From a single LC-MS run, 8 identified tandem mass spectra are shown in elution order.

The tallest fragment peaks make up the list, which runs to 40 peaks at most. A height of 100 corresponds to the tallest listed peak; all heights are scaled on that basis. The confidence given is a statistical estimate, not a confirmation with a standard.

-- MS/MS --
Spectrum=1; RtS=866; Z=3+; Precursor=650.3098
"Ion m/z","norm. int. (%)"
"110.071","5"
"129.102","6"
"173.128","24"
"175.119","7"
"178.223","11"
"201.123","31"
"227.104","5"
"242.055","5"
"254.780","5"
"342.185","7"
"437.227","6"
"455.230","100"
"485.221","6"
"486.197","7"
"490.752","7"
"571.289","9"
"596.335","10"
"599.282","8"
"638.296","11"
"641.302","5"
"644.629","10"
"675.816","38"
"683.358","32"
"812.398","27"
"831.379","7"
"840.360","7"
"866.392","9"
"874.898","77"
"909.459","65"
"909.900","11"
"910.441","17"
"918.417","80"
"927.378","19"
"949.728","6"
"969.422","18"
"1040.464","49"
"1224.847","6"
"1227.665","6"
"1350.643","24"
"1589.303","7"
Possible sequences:
- LSSSSHPGSEAPESNGLHR: almost certain
Fragment annotation:
Imm-H: 110.071
a2: 173.128
y1: 175.119
b2: 201.123
int PE: 227.104
y6^2: 342.185
y8^2: 455.230
b10^2: 485.221
y9^2: 490.752
a6: 571.289
y5: 596.335
b6: 599.282
precursor-NH3^3: 644.629
y13^2: 675.816
y6: 683.358
y7: 812.398
y16^2: 831.379
b9: 840.360
y17-NH3^2: 866.392
y17^2: 874.898
y8: 909.459
y18-NH3^2: 909.900
y18^2: 918.417
b10: 969.422
b11: 1040.464
y13: 1350.643

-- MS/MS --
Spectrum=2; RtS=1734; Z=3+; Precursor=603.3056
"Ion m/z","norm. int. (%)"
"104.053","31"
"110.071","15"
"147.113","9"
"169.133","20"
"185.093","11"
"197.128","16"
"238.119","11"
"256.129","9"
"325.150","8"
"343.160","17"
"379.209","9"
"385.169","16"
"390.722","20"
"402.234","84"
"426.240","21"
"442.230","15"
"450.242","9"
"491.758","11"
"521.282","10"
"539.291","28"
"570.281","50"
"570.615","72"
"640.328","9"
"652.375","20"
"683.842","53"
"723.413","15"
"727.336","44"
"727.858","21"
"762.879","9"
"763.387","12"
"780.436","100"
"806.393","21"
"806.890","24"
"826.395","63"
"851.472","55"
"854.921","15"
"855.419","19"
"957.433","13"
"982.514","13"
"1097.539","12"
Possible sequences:
- VPSASPTADMAGALHPSAK: almost certain
Fragment annotation:
Imm-M: 104.053
Imm-H: 110.071
y1: 147.113
a2: 169.133
int PS: 185.093
b2: 197.128
int PSA-H2O: 238.119
int PSA: 256.129
int PSAS: 343.160
int GALH: 379.209
int PTAD: 385.169
y8^2: 390.722
y4: 402.234
y9^2: 426.240
b5: 442.230
y10^2: 491.758
y18^3: 570.281
y18^3 iso1: 570.615
b7: 640.328
y6: 652.375
y14^2: 683.842
y7: 723.413
y16^2: 762.879
y16^2 iso1: 763.387
y8: 780.436
y17^2: 806.393
y17^2 iso1: 806.890
b9: 826.395
y9: 851.472
y18^2: 854.921
y18^2 iso1: 855.419
b10: 957.433
y10: 982.514
y11: 1097.539

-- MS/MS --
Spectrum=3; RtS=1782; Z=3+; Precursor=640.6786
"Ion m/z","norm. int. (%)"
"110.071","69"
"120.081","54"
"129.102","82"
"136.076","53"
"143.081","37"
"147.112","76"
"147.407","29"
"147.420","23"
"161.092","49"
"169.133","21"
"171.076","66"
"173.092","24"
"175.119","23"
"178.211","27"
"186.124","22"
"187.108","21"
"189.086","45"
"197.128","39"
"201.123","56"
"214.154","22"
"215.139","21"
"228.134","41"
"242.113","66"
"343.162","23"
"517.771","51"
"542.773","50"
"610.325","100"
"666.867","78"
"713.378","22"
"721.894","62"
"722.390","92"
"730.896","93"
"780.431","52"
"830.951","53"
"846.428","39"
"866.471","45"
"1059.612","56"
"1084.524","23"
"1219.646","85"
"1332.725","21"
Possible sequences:
- STATVQIC[Carbamidomethyl]SGSVNLKGAVK: highly likely
Fragment annotation:
y1-H2O: 129.102
y1: 147.112
a2: 161.092
b2-H2O: 171.076
int TA: 173.092
int KG: 186.124
int SV: 187.108
b2: 189.086
int TV: 201.123
int VQ: 228.134
b3-H2O: 242.113
b4-H2O: 343.162
y12^2: 610.325
y13^2: 666.867
y14-H2O^2: 721.894
y14-NH3^2: 722.390
y14^2: 730.896
y15^2: 780.431
y16^2: 830.951
y17^2: 866.471
y11: 1059.612
y12: 1219.646
y13: 1332.725

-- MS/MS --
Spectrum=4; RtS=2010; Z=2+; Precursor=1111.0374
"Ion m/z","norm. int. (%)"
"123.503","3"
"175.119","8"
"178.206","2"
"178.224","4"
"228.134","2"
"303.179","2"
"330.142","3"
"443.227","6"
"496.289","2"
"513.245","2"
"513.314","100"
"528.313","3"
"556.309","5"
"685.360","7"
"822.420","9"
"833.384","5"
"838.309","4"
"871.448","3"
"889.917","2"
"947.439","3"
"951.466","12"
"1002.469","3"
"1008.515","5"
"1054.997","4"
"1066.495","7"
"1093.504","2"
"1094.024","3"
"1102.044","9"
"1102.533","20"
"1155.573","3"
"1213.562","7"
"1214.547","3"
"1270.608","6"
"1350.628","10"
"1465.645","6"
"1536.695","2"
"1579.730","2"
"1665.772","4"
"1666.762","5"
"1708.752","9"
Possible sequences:
- LSQNLSLDHFDEHGDPLQR: almost certain
Fragment annotation:
y1: 175.119
int NL: 228.134
y2: 303.179
int SQN: 330.142
b4: 443.227
y4-NH3: 496.289
int LDHF: 513.245
y4: 513.314
a5: 528.313
b5: 556.309
y6: 685.360
y7: 822.420
y14^2: 833.384
b8: 871.448
y15^2: 889.917
y8: 951.466
y17-NH3^2: 1002.469
b9: 1008.515
y9: 1066.495
precursor-H2O^2: 1102.044
precursor-NH3^2: 1102.533
b10: 1155.573
y10: 1213.562
y10 iso1: 1214.547
b11: 1270.608
y11: 1350.628
y12: 1465.645
b13: 1536.695
y14: 1665.772
y14 iso1: 1666.762
b15: 1708.752

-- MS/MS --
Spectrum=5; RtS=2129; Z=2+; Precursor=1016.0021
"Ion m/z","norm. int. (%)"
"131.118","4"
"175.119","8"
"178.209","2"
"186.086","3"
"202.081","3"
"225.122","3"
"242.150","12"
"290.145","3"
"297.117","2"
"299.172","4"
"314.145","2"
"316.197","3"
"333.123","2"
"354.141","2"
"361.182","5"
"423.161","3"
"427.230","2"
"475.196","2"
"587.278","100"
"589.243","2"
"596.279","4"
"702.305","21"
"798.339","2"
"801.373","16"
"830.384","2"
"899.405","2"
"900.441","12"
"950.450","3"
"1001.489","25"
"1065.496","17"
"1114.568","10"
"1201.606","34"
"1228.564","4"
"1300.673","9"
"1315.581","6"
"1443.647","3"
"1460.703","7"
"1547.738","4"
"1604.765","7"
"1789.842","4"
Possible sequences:
- IQGQGSC[Carbamidomethyl]VSLTVVDPEADR: highly likely
Fragment annotation:
y1: 175.119
int QG: 186.086
b2-NH3: 225.122
b2: 242.150
y2: 290.145
b3: 299.172
int QGQ: 314.145
y3: 361.182
b4: 427.230
y5: 587.278
y6: 702.305
y7: 801.373
b8: 830.384
b9-H2O: 899.405
y8: 900.441
y18-H2O^2: 950.450
y9: 1001.489
y10: 1114.568
y11: 1201.606
y12: 1300.673
y13: 1460.703
y14: 1547.738
y15: 1604.765
y17: 1789.842
Probably co-isolated: SNMAALQSYPGLSDSGYNR (2+), giving b2 202.081, b3 333.123, b5 475.196, y5 596.279, y7 798.339, y10 1065.496, y11 1228.564, y12 1315.581, y13 1443.647

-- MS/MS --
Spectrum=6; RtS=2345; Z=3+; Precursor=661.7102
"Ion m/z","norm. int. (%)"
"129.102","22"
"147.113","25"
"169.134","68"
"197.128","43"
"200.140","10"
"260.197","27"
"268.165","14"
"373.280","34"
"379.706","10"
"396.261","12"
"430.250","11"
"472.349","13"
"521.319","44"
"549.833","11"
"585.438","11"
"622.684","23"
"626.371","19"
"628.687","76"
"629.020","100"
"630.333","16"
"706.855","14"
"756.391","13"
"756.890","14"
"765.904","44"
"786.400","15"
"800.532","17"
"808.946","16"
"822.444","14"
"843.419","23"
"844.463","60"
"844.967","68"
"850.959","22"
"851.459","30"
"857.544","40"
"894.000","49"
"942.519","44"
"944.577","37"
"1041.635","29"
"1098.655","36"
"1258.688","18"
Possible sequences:
- VPVAKMVC[Carbamidomethyl]GPSGSQLVLLK: almost certain
Fragment annotation:
y1-H2O: 129.102
y1: 147.113
a2: 169.134
b2: 197.128
int AK: 200.140
y2: 260.197
int PVA: 268.165
y3: 373.280
int PVAK: 396.261
int VAKM: 430.250
y4: 472.349
y10^2: 521.319
y11^2: 549.833
y5: 585.438
b6: 626.371
y18^3: 628.687
y18^3 iso1: 629.020
b15^2: 756.391
b15^2 iso1: 756.890
y7: 800.532
y15^2: 808.946
y16^2: 844.463
y16^2 iso1: 844.967
y8: 857.544
y17^2: 894.000
y9: 944.577
y10: 1041.635
y11: 1098.655
y12: 1258.688

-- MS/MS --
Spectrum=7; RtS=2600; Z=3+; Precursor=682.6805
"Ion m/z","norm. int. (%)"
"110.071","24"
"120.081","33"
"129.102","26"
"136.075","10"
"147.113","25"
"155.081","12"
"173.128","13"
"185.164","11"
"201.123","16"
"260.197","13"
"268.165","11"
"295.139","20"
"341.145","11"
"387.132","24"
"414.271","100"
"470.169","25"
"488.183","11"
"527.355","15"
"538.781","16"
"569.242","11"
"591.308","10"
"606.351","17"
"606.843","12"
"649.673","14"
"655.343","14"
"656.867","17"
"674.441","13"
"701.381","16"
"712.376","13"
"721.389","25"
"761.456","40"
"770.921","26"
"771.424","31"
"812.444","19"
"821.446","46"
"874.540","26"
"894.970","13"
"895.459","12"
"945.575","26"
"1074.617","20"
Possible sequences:
- EGAM[Oxidation]TVETHEALSFLPGLK: almost certain
Fragment annotation:
Imm-H: 110.071
Imm-F: 120.081
y1-H2O: 129.102
y1: 147.113
int PG: 155.081
int TV-CO: 173.128
int TV: 201.123
y2: 260.197
int LPG: 268.165
b4-CH4SO: 341.145
b4-H2O: 387.132
y4: 414.271
b5-H2O: 488.183
y5: 527.355
y12^2: 656.867
y13-H2O^2: 712.376
y13^2: 721.389
y7: 761.456
y14^2: 770.921
y14^2 iso1: 771.424
y15-H2O^2: 812.444
y15^2: 821.446
y8: 874.540
y16^2: 894.970
y16^2 iso1: 895.459
y9: 945.575
y10: 1074.617

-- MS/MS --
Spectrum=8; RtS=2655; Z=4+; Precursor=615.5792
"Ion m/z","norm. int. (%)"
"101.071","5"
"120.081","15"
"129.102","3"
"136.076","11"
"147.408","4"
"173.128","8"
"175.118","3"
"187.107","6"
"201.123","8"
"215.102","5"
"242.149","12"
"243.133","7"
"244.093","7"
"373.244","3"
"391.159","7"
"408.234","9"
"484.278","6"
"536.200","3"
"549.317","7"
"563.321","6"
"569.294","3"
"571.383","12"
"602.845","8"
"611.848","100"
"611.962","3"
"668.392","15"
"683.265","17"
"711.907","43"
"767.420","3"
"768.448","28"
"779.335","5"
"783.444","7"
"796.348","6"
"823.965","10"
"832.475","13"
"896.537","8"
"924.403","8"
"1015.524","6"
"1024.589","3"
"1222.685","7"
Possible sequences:
- YENEFLQLSLPTQLEKTHIR: almost certain
Fragment annotation:
Imm-Q: 101.071
Imm-F: 120.081
Imm-Y: 136.076
int LS-CO: 173.128
y1: 175.118
int LS: 201.123
int LQ: 242.149
int LE: 243.133
int EN: 244.093
int NEF: 391.159
y10^3: 408.234
b4: 536.200
y9^2: 563.321
int PTQLE: 569.294
y10-H2O^2: 602.845
y10^2: 611.848
y11^2: 668.392
b5: 683.265
y12^2: 711.907
y13^2: 768.448
b6-NH3: 779.335
y6: 783.444
b6: 796.348
y14-NH3^2: 823.965
y14^2: 832.475
y7: 896.537
b7: 924.403
y8: 1024.589
y10: 1222.685

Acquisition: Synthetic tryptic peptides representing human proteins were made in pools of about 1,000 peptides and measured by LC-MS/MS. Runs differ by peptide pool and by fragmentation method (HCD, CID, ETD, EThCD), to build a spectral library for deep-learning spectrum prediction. Conditions of this sample: run type: standard; material: synthetic tryptic peptide pool. Instrument: Orbitrap Fusion ETD, HCD. Material: synthetic peptides.